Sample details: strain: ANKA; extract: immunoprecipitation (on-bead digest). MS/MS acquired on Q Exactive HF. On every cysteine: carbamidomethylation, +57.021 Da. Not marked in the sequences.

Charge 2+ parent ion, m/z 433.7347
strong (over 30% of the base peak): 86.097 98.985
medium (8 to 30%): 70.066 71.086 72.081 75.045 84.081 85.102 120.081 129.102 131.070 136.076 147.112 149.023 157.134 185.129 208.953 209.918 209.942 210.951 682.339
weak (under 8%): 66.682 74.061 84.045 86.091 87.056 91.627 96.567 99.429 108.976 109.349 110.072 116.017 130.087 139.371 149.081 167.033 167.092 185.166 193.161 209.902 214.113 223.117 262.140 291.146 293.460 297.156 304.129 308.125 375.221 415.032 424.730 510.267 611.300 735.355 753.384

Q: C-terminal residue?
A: Residue: lysine (K).

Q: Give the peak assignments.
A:
- 147.112: y1
- 262.140: y2
- 682.339: y5
- 753.384: y6
- 185.129: b2
- 129.102: y1-H2O
- 130.087: y1-NH3
- 735.355: y6-H2O
- 157.134: a2
- 424.730: prec-H2O(2+)
- 84.081: imm K-NH3
- 86.097: imm L/I
- 136.076: imm Y

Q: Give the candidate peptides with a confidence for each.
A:
- LAQ[Deamidated]KYDK - 0.99

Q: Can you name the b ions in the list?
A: b2.

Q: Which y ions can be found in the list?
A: y1, y2, y5 and y6.

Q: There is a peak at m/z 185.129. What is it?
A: For m/z 185.129, the assignment is b2: the first 2 residues (LA), charge 1+.

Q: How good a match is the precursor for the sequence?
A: Theory gives m/z 433.7345; the error is then +0.4 ppm.